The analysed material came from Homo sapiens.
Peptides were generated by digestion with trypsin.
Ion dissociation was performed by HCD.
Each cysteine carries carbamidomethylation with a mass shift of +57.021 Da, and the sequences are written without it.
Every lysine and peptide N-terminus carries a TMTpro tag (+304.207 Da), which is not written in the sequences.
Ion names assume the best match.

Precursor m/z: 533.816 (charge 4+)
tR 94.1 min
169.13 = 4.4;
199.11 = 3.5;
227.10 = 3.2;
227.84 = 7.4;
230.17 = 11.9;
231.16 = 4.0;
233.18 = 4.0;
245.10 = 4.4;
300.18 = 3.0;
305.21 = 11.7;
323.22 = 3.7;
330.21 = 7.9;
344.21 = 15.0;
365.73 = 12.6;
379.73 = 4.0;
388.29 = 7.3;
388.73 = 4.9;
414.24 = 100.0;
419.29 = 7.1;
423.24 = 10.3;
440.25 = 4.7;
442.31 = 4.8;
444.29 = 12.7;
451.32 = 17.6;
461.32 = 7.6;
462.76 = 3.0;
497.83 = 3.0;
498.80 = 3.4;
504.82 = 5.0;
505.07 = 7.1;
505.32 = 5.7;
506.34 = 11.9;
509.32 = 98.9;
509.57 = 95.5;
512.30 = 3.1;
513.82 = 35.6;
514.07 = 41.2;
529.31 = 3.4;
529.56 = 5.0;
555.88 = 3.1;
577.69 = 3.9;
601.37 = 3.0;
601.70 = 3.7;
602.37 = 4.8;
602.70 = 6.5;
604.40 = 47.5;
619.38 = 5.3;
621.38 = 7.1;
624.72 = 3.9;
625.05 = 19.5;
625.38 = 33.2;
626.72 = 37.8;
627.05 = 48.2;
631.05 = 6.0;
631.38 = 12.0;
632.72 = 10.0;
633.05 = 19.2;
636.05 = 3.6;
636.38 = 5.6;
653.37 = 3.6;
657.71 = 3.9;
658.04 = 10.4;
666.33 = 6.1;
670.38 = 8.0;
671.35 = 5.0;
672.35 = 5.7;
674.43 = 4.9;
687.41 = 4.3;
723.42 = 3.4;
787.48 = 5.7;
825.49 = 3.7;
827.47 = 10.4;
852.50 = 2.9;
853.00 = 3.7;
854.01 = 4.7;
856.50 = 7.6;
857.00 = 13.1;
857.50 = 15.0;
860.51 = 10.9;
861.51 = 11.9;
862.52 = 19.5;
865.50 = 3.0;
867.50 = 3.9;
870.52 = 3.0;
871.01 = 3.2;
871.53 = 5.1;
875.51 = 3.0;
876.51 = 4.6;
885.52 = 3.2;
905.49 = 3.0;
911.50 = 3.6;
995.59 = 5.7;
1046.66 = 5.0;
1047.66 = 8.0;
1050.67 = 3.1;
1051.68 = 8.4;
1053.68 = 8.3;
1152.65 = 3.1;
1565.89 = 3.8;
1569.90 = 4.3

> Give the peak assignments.
ion	m/z
y1 +K	451.32
y2^2 +K	442.31
y3^2 +Q	506.34
y4^2 +V	555.88
y5^2 +P	604.40
y7^2 +AS[Phospho]	723.42
b1 +R	461.32
b1^2	231.16
b3 +PE	687.41
b3^2	344.21
b4^2 +A	379.73
y3-17^2	497.83
y7-98^2	674.43
y9-98^2	787.48
b3-17	670.38
b5-98	827.47
b5-98^2	414.24
b6-98^2	462.76
b7-98^2	512.30
prec-98^4	509.32
prec-18^4	529.31
prec-17^4	529.56
cleaved tag	305.21
prec-98^4 13C	509.57

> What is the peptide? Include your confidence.
RPEAS[Phospho]PVQKK
Chance of being right: 99%

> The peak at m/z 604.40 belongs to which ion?
Peak m/z 604.40 -> y5^2: the last 5 residues (PVQKK), charge 2+.

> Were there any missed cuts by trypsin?
1; cleavage was missed after K9.

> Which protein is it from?
MAP7 domain-containing protein 1 (MAP7D1, Q3KQU3), residues 406 to 415.

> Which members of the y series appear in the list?
y1, y2, y3, y4, y5 and y7.